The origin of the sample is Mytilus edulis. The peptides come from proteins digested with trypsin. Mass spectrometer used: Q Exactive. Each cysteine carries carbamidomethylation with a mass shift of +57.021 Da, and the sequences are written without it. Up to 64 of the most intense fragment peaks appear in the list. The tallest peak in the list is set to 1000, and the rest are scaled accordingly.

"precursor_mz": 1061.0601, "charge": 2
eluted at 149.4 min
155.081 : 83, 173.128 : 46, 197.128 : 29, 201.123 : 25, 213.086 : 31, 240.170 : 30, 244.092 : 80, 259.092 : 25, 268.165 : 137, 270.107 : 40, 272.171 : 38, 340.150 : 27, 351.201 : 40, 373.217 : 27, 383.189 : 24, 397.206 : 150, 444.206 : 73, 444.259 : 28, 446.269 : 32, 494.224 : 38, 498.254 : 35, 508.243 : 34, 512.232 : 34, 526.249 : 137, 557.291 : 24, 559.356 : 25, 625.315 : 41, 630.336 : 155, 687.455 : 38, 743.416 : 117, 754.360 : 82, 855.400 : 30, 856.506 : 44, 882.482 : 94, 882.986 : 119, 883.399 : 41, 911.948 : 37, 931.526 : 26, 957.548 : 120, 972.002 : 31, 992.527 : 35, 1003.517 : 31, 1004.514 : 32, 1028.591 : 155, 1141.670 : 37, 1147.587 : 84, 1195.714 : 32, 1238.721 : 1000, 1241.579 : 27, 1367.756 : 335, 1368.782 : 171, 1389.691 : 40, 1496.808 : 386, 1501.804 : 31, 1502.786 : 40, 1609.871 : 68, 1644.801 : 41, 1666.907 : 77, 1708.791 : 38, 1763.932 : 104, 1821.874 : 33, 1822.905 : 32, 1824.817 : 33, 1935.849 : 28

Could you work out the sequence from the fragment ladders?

Neutral mass 2120.106 Da (precursor m/z 1061.0601, 2+).

y ladder from the C-terminus, baseline water + proton = 19.018:
y2 272.171: +253.153 = perhaps P + R (order unknown)
y3 373.217: +101.046 = T
y4 444.259: +71.042 = A
y5 630.336: +186.077 = W
y6 743.416: +113.080 = L/I
y7 856.506: +113.090 = L/I
y8 957.548: +101.042 = T
y9 1028.591: +71.043 = A
y10 1141.670: +113.079 = L/I
y11 1238.721: +97.051 = P
y12 1367.756: +129.035 = E
y13 1496.808: +129.052 = E
y15 1666.907: +170.099 = perhaps A + V, or G + L/I (order unknown)
Remaining mass between the last y ion and MH+: 454.21 = unidentified residues

The b ladder begins at 1.007 (a proton) and is read from the N-terminus:
b? 512.232: +511.225 = unidentified residues
b? 625.315: +113.083 = L/I
b? 754.360: +129.045 = E
b? 883.399: +129.039 = E

The complement of y 1666.907 lies 57.02 from b 512.232: G

Together the steps give [454.21 Da]GLEEPLATLLWAT[253.153 Da], with each open stretch written as its mass. Leu and Ile weigh the same, so both are written L.

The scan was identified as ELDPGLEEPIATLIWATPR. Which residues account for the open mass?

454.21 Da is ELDP, whose residues add up to 454.206.
253.153 Da is PR, whose residues add up to 253.154.
The whole peptide comes to 2120.115 Da, against 2120.106 measured.

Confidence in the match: firm
Annotated peaks: int(PG) (155.081); int(DP) (213.086); int(EE) (259.092); int(PGL) (268.165); int(DPG) (270.107); y2 (272.171); b3-H2O (340.150); y3 (373.217); int(LDPG) (383.189); int(PGLE) (397.206); y4 (444.259); b5-H2O (494.224); b5 (512.232); int(PGLEE) (526.249); b6 (625.315); y5 (630.336); y6 (743.416); b7 (754.360); a8 (855.400); y7 (856.506); y16++ (882.482); y16++ M+1 (882.986); b8 (883.399); y8 (957.548); y9 (1028.591); y10 (1141.670); y11 (1238.721); y12 (1367.756); y13 (1496.808); y14 (1609.871); y15 (1666.907)